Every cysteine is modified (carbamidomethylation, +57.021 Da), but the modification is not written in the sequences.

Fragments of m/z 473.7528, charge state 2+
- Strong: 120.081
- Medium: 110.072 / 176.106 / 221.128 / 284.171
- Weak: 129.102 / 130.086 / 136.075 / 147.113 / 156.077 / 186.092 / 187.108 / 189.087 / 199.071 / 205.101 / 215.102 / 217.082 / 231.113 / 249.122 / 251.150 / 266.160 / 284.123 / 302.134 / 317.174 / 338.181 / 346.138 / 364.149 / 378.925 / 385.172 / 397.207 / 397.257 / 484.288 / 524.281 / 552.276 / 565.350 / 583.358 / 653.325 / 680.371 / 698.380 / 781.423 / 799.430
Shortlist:
1. FTDVSLHK 99%
PTMs: none; Error: -1.0 ppm; Explained intensity: 82%; Bond coverage: 7 of 7; From protein: CTP synthase (pyrG, A0AA87NRH1)
Fragment matches:
  110.072 imm. H
  120.081 imm. F
  129.102 y1-H2O
  130.086 y1-NH3
  147.113 y1
  187.108 int VS
  189.087 int TD-CO
  199.071 int TD-H2O
  215.102 int DV
  217.082 int TD
  221.128 a2
  231.113 b2-H2O
  249.122 b2
  251.150 int LH
  266.160 y2-H2O
  284.123 int DVS-H2O
  284.171 y2
  302.134 int DVS
  338.181 int SLH
  346.138 b3-H2O
  364.149 b3
  397.257 y3
  484.288 y4
  565.350 y5-H2O
  583.358 y5
  680.371 y6-H2O
  698.380 y6
  781.423 y7-H2O
  799.430 y7

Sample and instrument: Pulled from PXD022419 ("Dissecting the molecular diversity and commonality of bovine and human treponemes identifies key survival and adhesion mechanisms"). Recorded for this sample: material: cell pellet. Protease for the digest: trypsin. Measured on Q Exactive.